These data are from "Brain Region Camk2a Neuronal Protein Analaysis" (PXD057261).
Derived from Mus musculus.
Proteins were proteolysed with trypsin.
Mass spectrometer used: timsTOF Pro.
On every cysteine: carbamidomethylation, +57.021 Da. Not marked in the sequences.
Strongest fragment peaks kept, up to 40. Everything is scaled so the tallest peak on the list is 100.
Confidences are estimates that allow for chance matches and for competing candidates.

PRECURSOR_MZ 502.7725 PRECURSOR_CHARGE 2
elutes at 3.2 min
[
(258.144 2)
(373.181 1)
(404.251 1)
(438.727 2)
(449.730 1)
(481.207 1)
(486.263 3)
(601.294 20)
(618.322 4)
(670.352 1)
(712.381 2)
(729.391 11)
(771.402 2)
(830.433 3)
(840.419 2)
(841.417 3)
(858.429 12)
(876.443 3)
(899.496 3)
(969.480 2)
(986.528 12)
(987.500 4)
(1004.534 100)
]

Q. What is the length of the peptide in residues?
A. The peptide has 8 residues.

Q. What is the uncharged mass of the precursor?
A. The value is 1003.530 Da, the product of (m/z − 1.00728) and 2.

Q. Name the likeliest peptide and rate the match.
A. RSEIDKEK
Confidence in the match: 0.99

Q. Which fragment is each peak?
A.
258.144  y2-H2O
373.181  b3
404.251  y3
486.263  b4
601.294  b5
729.391  b6
830.433  y7-H2O
840.419  b7-H2O
841.417  b7-NH3
858.429  b7
1004.534  precursor

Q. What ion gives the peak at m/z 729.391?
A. m/z 729.391 represents b6, namely the first 6 residues (RSEIDK), charge 1+.

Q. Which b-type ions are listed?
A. b3, b4, b5, b6 and b7.

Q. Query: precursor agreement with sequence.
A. Against the calculated m/z of 502.7722, the error is +0.6 ppm.